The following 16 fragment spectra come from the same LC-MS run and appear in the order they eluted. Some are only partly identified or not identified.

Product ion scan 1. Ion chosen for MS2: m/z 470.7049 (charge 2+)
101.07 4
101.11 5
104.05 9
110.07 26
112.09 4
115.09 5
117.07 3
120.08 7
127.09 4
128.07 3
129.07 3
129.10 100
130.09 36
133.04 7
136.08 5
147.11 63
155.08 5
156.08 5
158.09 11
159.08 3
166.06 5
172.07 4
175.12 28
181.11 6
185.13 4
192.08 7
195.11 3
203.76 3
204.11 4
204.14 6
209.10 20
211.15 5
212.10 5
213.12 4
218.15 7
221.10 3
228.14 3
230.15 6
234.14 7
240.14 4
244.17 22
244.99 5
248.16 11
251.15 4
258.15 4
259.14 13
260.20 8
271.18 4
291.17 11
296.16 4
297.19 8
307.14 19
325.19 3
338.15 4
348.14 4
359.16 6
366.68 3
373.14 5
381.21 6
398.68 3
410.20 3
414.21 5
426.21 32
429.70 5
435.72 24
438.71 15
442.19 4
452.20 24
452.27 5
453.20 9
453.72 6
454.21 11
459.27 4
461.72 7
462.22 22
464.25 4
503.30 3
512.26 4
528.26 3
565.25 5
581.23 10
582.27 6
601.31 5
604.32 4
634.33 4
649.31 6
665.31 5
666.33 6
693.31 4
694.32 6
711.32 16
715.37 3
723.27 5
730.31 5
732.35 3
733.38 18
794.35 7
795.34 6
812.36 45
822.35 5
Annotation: 129.10 y1-H2O, 147.11 y1, 130.09 y1-NH3, 110.07 immonium H, 438.71 parent-CH4SO 2+, 104.05 immonium M, 218.15 y2, 649.31 y5, 381.21 y3, 136.08 immonium Y, 101.11 immonium K, 723.27 b6, 512.26 y4, 442.19 y7 2+, 366.68 y6-CH4SO 2+, 117.07 a2, 398.68 y6 2+, 732.35 y6-CH4SO
Proposed peptides:
#1 GSM[Oxidation]HMYAK, 60%
#2 GSMHM[Oxidation]YAK, 35%
Too few site-determining ions to place the modification firmly.

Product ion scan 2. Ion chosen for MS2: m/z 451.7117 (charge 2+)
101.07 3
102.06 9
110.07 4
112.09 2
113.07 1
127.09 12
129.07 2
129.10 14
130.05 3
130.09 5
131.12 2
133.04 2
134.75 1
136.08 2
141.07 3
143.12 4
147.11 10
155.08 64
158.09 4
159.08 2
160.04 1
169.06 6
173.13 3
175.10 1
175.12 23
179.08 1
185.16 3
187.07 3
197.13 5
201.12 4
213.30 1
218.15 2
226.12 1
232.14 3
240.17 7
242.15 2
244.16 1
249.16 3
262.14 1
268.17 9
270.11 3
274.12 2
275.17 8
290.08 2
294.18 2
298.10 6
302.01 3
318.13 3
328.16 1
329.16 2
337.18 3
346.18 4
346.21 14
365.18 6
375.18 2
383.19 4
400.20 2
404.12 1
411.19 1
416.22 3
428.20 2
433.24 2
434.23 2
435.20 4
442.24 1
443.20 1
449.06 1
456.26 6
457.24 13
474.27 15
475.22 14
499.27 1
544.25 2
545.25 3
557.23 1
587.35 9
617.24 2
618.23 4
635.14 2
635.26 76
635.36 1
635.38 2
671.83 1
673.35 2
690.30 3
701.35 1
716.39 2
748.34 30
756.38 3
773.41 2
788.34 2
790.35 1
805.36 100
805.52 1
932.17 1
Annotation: 805.36 y7, 635.26 y5, 155.08 b2, 748.34 y6, 175.12 y1, 475.22 y4, 127.09 a2, 268.17 b3, 102.06 immonium E, 240.17 a3, 346.18 y3, 158.09 y1-NH3, 618.23 y5-NH3, 318.13 y5 2+, 232.14 y2, 133.04 immonium C(cam), 428.20 b4, 112.09 immonium R-NH3, 329.16 y3-NH3, 788.34 y7-NH3, 400.20 a4, 290.08 int(C[Carbamidomethyl]E), 274.12 int(IC[Carbamidomethyl]), 617.24 y5-H2O, 443.20 parent-NH3 2+, 404.12 int(C[Carbamidomethyl]EN), 557.23 b5
Proposed peptides:
#1 PGIC[Carbamidomethyl]ENGR, 99%

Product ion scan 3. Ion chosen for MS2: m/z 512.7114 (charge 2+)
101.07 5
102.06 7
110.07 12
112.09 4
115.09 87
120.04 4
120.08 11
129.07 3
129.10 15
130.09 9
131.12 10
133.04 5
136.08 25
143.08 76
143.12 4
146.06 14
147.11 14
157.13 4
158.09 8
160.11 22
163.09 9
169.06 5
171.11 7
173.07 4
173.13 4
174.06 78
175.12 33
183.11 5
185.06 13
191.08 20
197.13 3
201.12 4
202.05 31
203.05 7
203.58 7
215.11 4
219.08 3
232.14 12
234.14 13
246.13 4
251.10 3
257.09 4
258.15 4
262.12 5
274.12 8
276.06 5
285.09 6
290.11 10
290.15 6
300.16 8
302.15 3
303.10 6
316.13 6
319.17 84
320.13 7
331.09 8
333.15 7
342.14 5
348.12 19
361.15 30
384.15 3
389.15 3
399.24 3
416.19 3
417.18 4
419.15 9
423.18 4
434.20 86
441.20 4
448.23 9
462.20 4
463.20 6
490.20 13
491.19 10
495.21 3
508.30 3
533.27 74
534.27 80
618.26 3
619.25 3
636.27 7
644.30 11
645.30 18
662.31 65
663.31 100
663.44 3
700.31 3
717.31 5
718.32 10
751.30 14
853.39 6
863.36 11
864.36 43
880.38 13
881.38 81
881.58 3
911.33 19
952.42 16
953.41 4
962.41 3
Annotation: 175.12 y1, 361.15 a3, 911.33 y6, 751.30 y5, 490.20 y3-H2O, 491.19 y3-NH3, 274.12 b2, 158.09 y1-NH3, 636.27 y4, 290.15 y2, 101.07 immonium Q, 133.04 immonium C(cam), 246.13 a2, 112.09 immonium R-NH3, 619.25 y4-NH3, 618.26 y4-H2O, 389.15 b3
Proposed peptides:
#1 IC[Carbamidomethyl]DQW[Dioxidation]DR, 40%

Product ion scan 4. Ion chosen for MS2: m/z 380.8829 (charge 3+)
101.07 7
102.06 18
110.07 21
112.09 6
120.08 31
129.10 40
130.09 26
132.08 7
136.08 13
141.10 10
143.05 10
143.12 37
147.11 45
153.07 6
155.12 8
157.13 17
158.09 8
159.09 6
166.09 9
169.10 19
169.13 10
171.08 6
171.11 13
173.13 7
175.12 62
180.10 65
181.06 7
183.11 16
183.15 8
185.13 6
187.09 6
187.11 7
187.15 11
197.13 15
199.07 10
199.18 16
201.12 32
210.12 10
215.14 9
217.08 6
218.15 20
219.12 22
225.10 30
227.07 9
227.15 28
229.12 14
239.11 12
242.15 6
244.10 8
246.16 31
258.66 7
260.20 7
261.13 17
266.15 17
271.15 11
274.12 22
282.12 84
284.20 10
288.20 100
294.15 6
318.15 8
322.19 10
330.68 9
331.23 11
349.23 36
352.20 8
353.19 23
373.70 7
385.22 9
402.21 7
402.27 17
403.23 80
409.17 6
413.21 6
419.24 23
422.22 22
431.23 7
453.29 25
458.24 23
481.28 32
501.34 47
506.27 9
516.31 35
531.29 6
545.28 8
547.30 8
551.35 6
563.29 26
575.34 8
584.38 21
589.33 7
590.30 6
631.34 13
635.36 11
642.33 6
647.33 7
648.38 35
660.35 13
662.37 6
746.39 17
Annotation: 175.12 y1, 481.28 b5, 120.08 immonium F, 563.29 y5, 453.29 a5, 419.24 y3, 353.19 b8-NH3 2+, 660.35 y6, 271.15 b3, 635.36 b7, 210.12 y3 2+, 322.19 y2, 506.27 y4, 330.68 y6 2+, 545.28 y5-H2O, 158.09 y1-NH3, 402.21 y3-NH3, 642.33 y6-H2O, 112.09 immonium R-NH3
Proposed peptides:
#1 GGRPIPGSPFR, 99%

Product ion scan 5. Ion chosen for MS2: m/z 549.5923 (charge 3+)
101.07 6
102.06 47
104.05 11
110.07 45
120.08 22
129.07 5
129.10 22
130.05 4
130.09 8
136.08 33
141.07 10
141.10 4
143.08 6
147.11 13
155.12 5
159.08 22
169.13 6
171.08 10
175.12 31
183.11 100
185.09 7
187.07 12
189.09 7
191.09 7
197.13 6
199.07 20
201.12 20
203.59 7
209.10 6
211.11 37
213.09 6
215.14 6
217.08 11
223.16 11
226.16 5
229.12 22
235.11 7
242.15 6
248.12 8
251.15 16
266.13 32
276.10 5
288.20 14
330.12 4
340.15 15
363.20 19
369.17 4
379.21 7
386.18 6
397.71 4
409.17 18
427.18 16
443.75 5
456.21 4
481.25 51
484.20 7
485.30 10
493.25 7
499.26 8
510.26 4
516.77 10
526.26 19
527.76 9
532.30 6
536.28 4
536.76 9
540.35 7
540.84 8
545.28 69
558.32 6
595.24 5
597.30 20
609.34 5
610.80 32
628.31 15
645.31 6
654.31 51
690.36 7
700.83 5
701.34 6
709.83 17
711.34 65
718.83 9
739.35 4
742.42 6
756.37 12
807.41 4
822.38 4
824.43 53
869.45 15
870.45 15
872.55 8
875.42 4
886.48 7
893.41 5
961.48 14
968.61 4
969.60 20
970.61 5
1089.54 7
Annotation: 545.28 y10 2+, 711.34 y6, 824.43 y7, 481.25 y8 2+, 654.31 y12 2+, 102.06 a1, 110.07 immonium H, 211.11 b2-H2O, 136.08 immonium Y, 610.80 y11 2+, 266.13 int(GAH), 175.12 y1, 229.12 b2, 201.12 a2, 597.30 y5, 199.07 int(E[Dehydrated]S), 526.26 y4, 363.20 y3, 409.17 b4-H2O, 709.83 y13 2+, 251.15 int(HL), 427.18 b4, 340.15 b3, 961.48 y8, 223.16 int(HL-CO), 104.05 immonium M, 171.08 int(E[Dehydrated]S-CO), 516.77 y9 2+, 536.76 y10-NH3 2+, 1089.54 y10, 235.11 int(AY), 379.21 int(GAHL), 189.09 int(ST), 101.07 int(GA-CO), 645.31 y12-H2O 2+, 701.34 y13-H2O 2+ iso1, 209.10 int(AH), 129.07 int(GA), 276.10 int(SMG), 700.83 y13-H2O 2+, 807.41 y7-NH3
Proposed peptides:
#1 EVE[Dehydrated]SMGAHLNAYSTR, 60%
#2 EVES[Dehydrated]MGAHLNAYSTR, 30%
Too few site-determining ions to place the modification firmly.

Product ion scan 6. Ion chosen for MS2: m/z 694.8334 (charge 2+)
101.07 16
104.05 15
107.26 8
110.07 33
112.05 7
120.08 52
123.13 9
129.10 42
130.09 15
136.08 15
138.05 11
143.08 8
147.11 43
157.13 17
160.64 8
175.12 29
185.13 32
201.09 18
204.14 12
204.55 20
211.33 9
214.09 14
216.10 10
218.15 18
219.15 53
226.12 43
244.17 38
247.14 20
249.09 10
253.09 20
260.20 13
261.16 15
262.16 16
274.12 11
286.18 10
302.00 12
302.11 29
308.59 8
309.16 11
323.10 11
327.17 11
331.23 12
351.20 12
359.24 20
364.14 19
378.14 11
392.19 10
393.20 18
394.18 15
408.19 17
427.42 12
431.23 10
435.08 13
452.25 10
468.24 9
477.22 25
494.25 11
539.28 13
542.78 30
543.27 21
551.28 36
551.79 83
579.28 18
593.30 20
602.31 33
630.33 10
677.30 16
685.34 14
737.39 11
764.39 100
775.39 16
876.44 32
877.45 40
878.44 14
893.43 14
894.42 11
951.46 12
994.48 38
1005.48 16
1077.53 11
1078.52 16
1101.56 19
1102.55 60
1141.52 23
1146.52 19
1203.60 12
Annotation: 764.39 y7, 219.15 a2, 120.08 immonium F, 147.11 y1, 129.10 y1-H2O, 994.48 y9, 477.22 b4-H2O, 1141.52 y10, 247.14 b2, 101.07 immonium Q, 104.05 immonium M, 394.18 b3, 130.09 y1-NH3, 893.43 y8, 539.28 y5, 351.20 y3, 204.14 y2, 1077.53 y10-CH4SO, 452.25 y4, 431.23 b4-CH4SO
Proposed peptides:
#1 VFM[Oxidation]TEPQSTFGK selected as M+1, 99%

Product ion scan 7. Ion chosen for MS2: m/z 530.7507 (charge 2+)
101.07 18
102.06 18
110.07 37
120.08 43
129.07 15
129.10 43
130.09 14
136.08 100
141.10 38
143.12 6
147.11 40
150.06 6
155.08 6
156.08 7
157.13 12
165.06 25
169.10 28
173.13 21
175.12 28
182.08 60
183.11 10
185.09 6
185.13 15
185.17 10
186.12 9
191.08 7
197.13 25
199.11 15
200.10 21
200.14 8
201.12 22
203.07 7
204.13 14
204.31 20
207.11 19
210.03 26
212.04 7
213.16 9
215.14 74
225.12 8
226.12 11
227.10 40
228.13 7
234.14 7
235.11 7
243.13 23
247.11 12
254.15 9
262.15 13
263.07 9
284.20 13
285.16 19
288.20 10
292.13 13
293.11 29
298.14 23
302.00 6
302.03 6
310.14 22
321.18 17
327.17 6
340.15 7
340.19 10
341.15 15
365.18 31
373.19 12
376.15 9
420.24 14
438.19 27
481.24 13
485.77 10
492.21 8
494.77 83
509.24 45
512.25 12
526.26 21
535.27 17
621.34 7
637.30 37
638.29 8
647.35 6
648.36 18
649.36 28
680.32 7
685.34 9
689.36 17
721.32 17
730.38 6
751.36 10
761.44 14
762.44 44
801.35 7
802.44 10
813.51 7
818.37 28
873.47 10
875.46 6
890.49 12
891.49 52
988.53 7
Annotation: 136.08 immonium Y, 215.14 a2, 182.08 y1, 509.24 y4, 637.30 int(PPDQAQ), 293.11 y2-NH3, 818.37 y7, 243.13 b2, 310.14 y2, 101.07 immonium Q, 102.06 a1, 721.32 y6, 341.15 int(PDQ), 292.13 y2-H2O, 751.36 b7, 340.19 b3, 225.12 b2-H2O, 492.21 y4-NH3, 801.35 y7-NH3, 680.32 b6
Proposed peptides:
#1 ELPPDQAQY, 99%

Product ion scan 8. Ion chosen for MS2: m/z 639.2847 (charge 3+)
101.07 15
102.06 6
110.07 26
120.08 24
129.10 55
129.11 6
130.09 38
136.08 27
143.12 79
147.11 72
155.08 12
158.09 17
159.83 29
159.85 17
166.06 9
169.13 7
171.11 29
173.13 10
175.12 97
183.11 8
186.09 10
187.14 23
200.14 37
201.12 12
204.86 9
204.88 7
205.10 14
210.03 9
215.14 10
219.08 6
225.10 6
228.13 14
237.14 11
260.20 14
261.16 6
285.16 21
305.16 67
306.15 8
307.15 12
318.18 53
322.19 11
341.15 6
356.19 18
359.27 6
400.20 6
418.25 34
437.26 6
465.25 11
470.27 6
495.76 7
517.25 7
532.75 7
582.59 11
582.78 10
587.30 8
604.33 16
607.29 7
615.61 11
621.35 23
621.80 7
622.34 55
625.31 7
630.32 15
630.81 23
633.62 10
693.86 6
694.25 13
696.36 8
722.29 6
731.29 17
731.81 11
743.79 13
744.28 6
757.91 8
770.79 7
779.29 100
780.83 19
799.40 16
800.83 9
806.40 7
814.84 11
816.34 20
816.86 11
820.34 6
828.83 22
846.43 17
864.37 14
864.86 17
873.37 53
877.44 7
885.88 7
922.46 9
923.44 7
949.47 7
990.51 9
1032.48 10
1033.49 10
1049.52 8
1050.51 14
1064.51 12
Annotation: 143.12 a2, 147.11 y1, 129.10 y1-H2O, 873.37 y16 2+, 130.09 y1-NH3, 171.11 b2, 285.16 b3, 816.34 y15 2+, 780.83 y14 2+, 356.19 b4, 731.29 y13 2+, 864.86 y16-NH3 2+, 101.07 immonium Q, 864.37 y16-H2O 2+, 260.20 y2, 228.13 int(AVG), 625.31 b7-H2O, 437.26 b5-H2O, 722.29 y13-H2O 2+, 102.06 immonium E, 359.27 y3
Proposed peptides:
#1 AVNAVGMSENSQESDVIK + a calcium ion in place of two protons (+37.947 Da) (site open), 40%

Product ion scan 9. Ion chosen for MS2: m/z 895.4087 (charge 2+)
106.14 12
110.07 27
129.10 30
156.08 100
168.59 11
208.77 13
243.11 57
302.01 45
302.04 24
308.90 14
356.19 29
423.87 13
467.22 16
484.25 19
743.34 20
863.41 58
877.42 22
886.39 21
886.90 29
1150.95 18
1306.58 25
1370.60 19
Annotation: 156.08 y1, 863.41 parent-CH4SO 2+, 243.11 y2, 356.19 y3, 886.90 parent-NH3 2+, 110.07 immonium H, 1306.58 b11, 484.25 y4
Proposed peptides:
#1 KMEGDLNEM[Oxidation]EIQLSH, 50%
#2 KM[Oxidation]EGDLNEMEIQLSH, 40%
Too few site-determining ions to place the modification firmly.

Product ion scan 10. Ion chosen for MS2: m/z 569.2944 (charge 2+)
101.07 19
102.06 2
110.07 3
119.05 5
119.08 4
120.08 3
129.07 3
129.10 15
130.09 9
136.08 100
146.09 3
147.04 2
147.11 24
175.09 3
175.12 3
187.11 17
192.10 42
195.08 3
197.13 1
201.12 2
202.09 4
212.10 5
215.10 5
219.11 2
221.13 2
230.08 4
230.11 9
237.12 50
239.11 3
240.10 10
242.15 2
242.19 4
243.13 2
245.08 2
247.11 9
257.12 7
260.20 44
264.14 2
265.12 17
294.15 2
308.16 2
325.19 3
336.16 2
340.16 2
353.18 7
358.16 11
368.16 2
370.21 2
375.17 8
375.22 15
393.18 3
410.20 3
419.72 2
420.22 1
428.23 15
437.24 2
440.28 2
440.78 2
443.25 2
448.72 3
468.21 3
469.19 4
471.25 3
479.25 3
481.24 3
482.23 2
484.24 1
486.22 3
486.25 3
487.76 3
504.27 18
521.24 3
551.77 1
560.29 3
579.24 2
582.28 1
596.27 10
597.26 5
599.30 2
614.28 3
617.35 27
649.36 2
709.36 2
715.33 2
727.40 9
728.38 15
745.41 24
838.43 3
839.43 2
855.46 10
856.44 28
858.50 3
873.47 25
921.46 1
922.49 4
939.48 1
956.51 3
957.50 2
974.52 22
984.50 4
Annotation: 136.08 immonium Y, 237.12 a2, 260.20 y2, 856.44 y7-NH3, 617.35 y5, 873.47 y7, 147.11 y1, 745.41 y6, 974.52 y8, 101.07 immonium Q, 504.27 y4, 265.12 b2, 375.22 y3, 728.38 y6-NH3, 129.10 y1-H2O, 428.23 y7-H2O 2+, 855.46 y7-H2O, 230.11 int(TQ), 130.09 y1-NH3, 247.11 b2-H2O, 727.40 y6-H2O, 375.17 b3-H2O, 257.12 int(QQ), 212.10 int(TQ-H2O), 242.19 y2-H2O, 479.25 y8-NH3 2+, 486.25 y4-H2O, 521.24 b4, 560.29 parent-H2O 2+, 486.22 int(QLED), 487.76 y8 2+, 393.18 b3, 956.51 y8-H2O, 243.13 int(LE), 245.08 int(ED), 437.24 y7 2+, 957.50 y8-NH3, 102.06 immonium E, 370.21 int(QQL), 242.15 int(QL)
Proposed peptides:
#1 YTQQLEDLK, 99%

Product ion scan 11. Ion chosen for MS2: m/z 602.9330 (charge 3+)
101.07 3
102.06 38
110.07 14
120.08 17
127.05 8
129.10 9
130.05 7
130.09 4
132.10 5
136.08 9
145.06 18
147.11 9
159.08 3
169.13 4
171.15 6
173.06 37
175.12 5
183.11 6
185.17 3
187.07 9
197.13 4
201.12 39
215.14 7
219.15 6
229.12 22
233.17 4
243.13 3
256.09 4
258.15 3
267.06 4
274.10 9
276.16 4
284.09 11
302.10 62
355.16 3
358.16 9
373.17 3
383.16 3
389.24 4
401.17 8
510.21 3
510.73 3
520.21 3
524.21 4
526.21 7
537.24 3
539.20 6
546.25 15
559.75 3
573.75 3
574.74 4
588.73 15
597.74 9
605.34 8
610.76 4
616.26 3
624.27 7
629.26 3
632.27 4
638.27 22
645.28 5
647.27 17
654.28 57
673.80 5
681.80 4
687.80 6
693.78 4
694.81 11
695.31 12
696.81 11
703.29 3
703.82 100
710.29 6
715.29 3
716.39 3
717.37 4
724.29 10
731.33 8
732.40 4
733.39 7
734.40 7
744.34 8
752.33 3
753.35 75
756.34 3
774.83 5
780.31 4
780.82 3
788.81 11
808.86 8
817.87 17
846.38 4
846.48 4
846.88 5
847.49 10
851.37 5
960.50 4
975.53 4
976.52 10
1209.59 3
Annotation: none
Proposed peptides: unknown

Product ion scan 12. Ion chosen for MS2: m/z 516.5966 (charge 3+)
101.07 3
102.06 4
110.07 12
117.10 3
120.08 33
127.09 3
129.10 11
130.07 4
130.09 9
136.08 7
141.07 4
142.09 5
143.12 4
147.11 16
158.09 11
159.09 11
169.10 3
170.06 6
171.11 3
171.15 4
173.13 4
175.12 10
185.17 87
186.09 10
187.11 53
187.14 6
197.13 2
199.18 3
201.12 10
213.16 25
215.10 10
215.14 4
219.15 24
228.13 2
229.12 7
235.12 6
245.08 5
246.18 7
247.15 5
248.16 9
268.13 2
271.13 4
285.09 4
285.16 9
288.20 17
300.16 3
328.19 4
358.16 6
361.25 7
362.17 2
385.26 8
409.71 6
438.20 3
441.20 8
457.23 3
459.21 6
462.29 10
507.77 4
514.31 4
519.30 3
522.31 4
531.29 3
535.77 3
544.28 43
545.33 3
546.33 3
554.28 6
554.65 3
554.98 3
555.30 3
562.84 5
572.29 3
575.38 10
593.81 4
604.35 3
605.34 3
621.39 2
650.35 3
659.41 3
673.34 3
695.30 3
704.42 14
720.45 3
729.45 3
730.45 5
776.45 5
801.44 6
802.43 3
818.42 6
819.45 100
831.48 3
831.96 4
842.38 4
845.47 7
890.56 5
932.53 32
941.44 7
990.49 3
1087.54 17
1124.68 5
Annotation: 187.11 a2, 544.28 y9 2+, 120.08 immonium F, 1087.54 y9, 147.11 y1, 129.10 y1-H2O, 215.10 b2, 130.09 y1-NH3, 246.18 y2, 593.81 y10 2+, 102.06 immonium E, 101.07 immonium Q, 535.77 y9-NH3 2+, 438.20 int(PD[Dehydrated]DK), 650.35 y5, 695.30 int(PD[Dehydrated]DKQE), 990.49 y8, 362.17 b3, 197.13 y3 2+
Proposed peptides:
#1 DVFVPD[Dehydrated]DKQEFVK, 45%
#2 DVFVPDD[Dehydrated]KQEFVK, 45%
Too few site-determining ions to place the modification firmly.

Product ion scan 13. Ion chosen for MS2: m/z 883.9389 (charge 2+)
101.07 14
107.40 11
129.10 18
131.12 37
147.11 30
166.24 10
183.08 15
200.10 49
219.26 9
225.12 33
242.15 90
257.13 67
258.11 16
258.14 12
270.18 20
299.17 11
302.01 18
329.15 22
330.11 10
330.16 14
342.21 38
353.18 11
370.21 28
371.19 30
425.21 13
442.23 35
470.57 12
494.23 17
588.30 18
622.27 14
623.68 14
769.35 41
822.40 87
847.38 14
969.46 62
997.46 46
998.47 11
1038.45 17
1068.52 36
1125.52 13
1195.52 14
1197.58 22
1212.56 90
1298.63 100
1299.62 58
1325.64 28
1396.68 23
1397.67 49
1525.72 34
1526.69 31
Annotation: 1212.56 y9, 242.15 b2, 997.46 y7, 769.35 y5, 442.23 b4, 1525.72 y12, 225.12 b2-NH3, 371.19 b3, 147.11 y1, 1325.64 y10, 1396.68 y11, 329.15 int(QEA), 129.10 y1-H2O, 494.23 y3, 1195.52 y9-NH3, 101.07 immonium Q, 622.27 y4, 425.21 b4-NH3, 1125.52 y8, 258.14 y2-H2O, 353.18 b3-H2O
Proposed peptides:
#1 LQEALSQLDFQW[Dioxidation]EK, 90%

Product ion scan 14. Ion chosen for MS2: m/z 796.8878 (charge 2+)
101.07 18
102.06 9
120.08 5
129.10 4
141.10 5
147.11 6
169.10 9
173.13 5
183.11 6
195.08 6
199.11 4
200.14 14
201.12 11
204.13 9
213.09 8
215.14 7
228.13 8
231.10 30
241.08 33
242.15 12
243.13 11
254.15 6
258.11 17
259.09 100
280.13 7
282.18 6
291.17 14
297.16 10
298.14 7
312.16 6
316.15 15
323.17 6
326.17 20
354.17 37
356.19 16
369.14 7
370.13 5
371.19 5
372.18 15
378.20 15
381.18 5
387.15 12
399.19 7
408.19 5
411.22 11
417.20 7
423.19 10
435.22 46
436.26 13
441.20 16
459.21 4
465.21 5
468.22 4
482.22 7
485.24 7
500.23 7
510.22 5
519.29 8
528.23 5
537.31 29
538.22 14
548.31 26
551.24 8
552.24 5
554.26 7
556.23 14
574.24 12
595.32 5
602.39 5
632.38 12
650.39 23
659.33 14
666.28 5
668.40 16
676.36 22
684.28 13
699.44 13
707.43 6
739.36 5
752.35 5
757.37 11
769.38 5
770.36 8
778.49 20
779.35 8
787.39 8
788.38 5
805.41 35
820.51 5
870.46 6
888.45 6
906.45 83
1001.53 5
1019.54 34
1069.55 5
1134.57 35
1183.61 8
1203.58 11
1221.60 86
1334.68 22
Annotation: 259.09 b2, 1221.60 y12, 906.45 y9, 435.22 y5, 354.17 b3-H2O, 1134.57 y11, 805.41 y8, 1019.54 y10, 241.08 b2-H2O, 231.10 a2, 548.31 y6, 676.36 y7, 1334.68 y13, 101.07 immonium Q, 258.11 int(EQ), 441.20 b4-H2O, 378.20 y4, 316.15 int(ISD), 372.18 b3, 291.17 y3, 659.33 y7-NH3, 556.23 b5-H2O, 574.24 b5, 242.15 int(QL), 243.13 int(EI), 201.12 int(IS), 1203.58 y12-H2O, 102.06 a1, 204.13 y2, 787.39 y8-H2O, 770.36 b7-H2O, 417.20 int(SDLT), 298.14 int(ISD-H2O), 215.14 int(LT), 183.11 int(IS-H2O), 147.11 y1, 888.45 y9-H2O, 173.13 int(IS-CO), 1001.53 y10-H2O, 371.19 int(EQL), 459.21 b4, 129.10 y1-H2O
Proposed peptides:
#1 EEISDLTEQLGSSGK, 99%

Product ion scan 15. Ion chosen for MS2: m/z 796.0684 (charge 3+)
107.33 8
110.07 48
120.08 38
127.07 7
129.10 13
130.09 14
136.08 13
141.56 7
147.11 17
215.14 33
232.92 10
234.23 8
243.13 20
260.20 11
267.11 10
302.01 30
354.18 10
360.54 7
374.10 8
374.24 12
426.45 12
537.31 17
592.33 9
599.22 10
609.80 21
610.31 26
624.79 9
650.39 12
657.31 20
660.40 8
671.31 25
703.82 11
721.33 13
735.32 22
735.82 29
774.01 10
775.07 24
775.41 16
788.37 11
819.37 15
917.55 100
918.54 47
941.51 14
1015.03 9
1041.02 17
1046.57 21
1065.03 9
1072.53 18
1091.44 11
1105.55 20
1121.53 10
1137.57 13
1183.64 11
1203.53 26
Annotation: none
Proposed peptides: not identified

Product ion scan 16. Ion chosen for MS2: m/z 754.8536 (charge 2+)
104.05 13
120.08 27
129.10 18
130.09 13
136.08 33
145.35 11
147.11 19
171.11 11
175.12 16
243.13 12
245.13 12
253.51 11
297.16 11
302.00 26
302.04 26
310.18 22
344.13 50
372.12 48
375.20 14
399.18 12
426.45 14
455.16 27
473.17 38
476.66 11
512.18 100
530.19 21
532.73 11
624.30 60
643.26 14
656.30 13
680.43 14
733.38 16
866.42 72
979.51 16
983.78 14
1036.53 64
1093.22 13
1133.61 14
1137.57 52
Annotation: 512.18 b5-H2O, 866.42 y7, 1036.53 y9, 624.30 y5, 1137.57 y10, 344.13 a3, 372.12 b3, 473.17 b4, 136.08 immonium Y, 455.16 b4-H2O, 310.18 y2, 530.19 b5, 147.11 y1, 129.10 y1-H2O, 979.51 y8, 643.26 b6, 130.09 y1-NH3, 243.13 int(LE), 171.11 int(GL)
Proposed peptides:
#1 C[Pyro-carbamidomethyl]DITGLLEGQEYK, 70%

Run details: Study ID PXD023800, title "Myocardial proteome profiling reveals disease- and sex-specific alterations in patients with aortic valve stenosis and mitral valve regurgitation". The sample material stems from Homo sapiens. SDS lysis, bead homogenisation, SP3 clean-up, trypsin/LysC digestion, StageTips; pooled peptide reference; nanoLC C18 200-min gradient; Q Exactive HF-X Top20 DDA (reference) or Orbitrap Fusion (individual samples); label-free. Sample conditions: run type: pooled QC; method: Q Exactive HF-X, label-free data-dependent acquisition, unfractionated. Digested with trypsin. Fragmentation method: HCD.